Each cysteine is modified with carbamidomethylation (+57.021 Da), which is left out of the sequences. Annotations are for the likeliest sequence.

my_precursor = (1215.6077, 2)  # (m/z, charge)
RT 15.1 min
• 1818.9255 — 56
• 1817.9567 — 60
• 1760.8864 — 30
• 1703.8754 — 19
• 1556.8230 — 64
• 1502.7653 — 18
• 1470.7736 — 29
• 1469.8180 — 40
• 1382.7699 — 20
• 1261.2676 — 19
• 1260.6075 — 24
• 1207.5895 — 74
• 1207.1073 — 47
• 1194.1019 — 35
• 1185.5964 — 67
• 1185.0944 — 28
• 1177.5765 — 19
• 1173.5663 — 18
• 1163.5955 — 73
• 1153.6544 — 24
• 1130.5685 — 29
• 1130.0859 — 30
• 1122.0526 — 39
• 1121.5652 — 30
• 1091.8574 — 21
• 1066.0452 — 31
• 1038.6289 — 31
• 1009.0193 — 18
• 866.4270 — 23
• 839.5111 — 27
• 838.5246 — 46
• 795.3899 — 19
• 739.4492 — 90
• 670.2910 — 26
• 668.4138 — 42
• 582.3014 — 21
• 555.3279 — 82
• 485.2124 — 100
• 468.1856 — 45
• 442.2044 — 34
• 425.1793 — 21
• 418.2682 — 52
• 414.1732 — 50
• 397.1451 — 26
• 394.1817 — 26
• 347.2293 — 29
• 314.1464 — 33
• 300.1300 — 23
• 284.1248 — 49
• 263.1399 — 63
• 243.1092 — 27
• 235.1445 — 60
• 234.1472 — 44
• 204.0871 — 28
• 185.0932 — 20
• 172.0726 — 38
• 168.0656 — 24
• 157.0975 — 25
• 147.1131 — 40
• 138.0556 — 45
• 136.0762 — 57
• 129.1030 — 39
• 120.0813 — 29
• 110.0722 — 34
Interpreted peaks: 110.0722 -> immonium H; 120.0813 -> immonium F; 129.1030 -> y1-H2O; 147.1131 -> y1; 172.0726 -> b1; 234.1472 -> y2; 243.1092 -> int QN; 300.1300 -> b2; 314.1464 -> int QNA; 347.2293 -> y3; 397.1451 -> b3-NH3; 414.1732 -> b3; 418.2682 -> y4; 442.2044 -> int QNAQ; 468.1856 -> b4-NH3; 485.2124 -> b4; 555.3279 -> y5; 668.4138 -> y6; 670.2910 -> b6; 739.4492 -> y7; 838.5246 -> y8; 1009.0193 -> y20²⁺; 1038.6289 -> y10; 1066.0452 -> y21²⁺; 1121.5652 -> y22-NH3²⁺; 1130.0859 -> y22²⁺; 1153.6544 -> y11; 1207.1073 -> parent-NH3²⁺; 1382.7699 -> y13; 1469.8180 -> y14; 1556.8230 -> y15; 1703.8754 -> y16; 1760.8864 -> y17; 1817.9567 -> y18
Hits:
  [Carbamyl]-QQNAQGGFSSTQDTVVALHALSK (0.99)
Modified residues: carbamylation on the N-terminus
Elemental formula: C102H164N32O37
Monoisotopic mass: 2429.1935 Da
Matched intensity: 57%
Bonds covered: 20 of 22
Protein's organism: Homo sapiens
Precursor neutral mass: 2429.201 Da
Order not fixed by the main ion series: T11-Q12, T14-V15

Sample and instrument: Organism of origin: Homo sapiens. Cleaved with trypsin. Precursor fragmentation: HCD.